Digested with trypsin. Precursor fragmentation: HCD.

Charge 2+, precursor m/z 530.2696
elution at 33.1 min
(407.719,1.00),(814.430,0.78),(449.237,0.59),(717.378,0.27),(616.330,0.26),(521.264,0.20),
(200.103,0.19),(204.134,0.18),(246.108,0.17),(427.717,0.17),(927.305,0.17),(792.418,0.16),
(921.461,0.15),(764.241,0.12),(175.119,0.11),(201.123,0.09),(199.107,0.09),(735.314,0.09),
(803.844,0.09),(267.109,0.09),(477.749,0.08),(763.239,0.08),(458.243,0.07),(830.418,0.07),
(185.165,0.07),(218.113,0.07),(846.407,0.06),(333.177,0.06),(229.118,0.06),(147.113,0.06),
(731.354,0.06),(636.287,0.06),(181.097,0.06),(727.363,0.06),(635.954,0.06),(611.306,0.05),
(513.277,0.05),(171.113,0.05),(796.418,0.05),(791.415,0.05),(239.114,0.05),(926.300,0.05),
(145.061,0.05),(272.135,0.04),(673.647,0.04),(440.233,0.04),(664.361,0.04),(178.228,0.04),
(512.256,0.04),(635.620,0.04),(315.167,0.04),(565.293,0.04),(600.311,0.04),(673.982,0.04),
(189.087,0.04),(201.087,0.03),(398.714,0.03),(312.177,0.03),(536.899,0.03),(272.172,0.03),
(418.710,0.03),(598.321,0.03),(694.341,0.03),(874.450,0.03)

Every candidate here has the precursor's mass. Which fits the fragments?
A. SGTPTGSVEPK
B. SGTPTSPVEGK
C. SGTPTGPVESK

B, peptide SGTPTSPVEGK. Series b and y, matched ions: 8 for A, 11 for B and 8 for C.

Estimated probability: 99%
Matched peaks: {"b2": 145.061, "y1": 147.113, "int TP-CO": 171.113, "int TP-H2O": 181.097, "int TS": 189.087, "int TP": 199.107, "int VE-CO": 201.123, "y2": 204.134, "a3": 218.113, "int VE": 229.118, "b3": 246.108, "y3-H2O": 315.167, "y3": 333.177, "y8-H2O²⁺": 398.714, "y8²⁺": 407.719, "y9-H2O²⁺": 449.237, "y9²⁺": 458.243, "y10-H2O²⁺": 477.749, "prec-H2O²⁺": 521.264, "y6-H2O": 598.321, "int PTSPVE": 611.306, "y6": 616.330, "y7": 717.378, "b8": 727.363, "y8-H2O": 796.418, "y8": 814.430}